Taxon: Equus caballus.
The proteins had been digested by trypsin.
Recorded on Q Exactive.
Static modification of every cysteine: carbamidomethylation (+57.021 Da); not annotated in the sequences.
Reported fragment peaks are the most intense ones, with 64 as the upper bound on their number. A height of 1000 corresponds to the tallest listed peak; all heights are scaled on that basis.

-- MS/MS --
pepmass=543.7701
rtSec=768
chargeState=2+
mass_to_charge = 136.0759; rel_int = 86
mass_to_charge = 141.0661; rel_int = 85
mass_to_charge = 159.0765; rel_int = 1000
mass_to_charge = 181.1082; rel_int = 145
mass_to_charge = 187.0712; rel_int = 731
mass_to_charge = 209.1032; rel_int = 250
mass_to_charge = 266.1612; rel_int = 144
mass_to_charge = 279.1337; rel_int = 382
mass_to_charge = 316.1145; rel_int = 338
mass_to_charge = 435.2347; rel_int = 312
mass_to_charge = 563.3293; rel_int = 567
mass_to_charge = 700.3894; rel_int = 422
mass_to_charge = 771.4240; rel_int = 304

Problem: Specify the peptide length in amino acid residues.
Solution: A total of 9 residues.

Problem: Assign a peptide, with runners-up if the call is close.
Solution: DAEAHKRPY
Est. probability: 99%

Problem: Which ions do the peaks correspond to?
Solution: [(279.13, "y2"), (435.23, "y3"), (563.33, "y4"), (700.39, "y5"), (771.42, "y6"), (187.07, "b2"), (316.11, "b3"), (159.08, "a2"), (181.11, "internal AH-CO"), (209.10, "internal AH"), (266.16, "internal HK"), (136.08, "Imm-Y")]

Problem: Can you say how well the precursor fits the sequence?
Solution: Since the calculated m/z is 543.7700, the error works out to +0.2 ppm.

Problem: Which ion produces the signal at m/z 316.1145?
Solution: The ion b3 gives the peak at m/z 316.1145; it corresponds to the first 3 residues (DAE), charge 1+.

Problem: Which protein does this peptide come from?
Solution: Complement factor D (A0A3Q2LBP6), residues 191 to 199.

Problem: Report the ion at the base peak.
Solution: The ion a2 gives the peak at m/z 159.0765; it corresponds to the first 2 residues (DA), charge 1+, minus CO.